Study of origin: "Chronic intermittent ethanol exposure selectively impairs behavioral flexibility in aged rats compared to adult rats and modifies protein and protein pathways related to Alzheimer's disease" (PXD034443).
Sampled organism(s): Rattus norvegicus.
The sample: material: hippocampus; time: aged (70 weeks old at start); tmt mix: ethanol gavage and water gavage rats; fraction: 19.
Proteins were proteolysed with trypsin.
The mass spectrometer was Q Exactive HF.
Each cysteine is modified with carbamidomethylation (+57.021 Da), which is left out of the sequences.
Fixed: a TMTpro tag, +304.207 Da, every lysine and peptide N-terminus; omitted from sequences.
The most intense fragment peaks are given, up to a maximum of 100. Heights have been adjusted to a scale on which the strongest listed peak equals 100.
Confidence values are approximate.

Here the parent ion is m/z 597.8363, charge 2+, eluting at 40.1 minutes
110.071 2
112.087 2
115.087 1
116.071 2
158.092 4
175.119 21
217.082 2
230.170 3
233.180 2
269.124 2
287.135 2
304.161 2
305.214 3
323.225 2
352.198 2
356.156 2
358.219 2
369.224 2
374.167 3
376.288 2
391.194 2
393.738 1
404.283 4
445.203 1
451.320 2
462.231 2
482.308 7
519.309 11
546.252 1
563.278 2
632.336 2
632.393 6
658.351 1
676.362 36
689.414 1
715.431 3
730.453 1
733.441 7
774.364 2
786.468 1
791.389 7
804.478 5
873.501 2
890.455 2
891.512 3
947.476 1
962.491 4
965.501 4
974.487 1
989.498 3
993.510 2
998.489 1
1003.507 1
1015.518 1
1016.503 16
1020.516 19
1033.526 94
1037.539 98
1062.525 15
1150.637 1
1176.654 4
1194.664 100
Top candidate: VDLTASER, probability 99%
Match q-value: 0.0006 | Taxon: Rattus norvegicus | Observed mass: 1193.658 Da | Residues the ladder does not order: none
Matched peaks: y1 = 175.12, y2 = 304.16, y3 = 391.19, y4 = 462.23, y5 = 563.28, y6 = 676.36, y7 = 791.39, b1 = 404.28, b2 = 519.31, b3 = 632.39, b4 = 733.44, b5 = 804.48, b6 = 891.51, y1-NH3 = 158.09, y2-NH3 = 287.14, y3-NH3 = 374.17, y4-NH3 = 445.20, y5-NH3 = 546.25, y6-H2O = 658.35, y7-NH3 = 774.36, b4-H2O = 715.43, b5-H2O = 786.47, b6-H2O = 873.50, a1 = 376.29, precursor = 1194.66, immonium R-NH3 = 112.09, intact tag = 305.21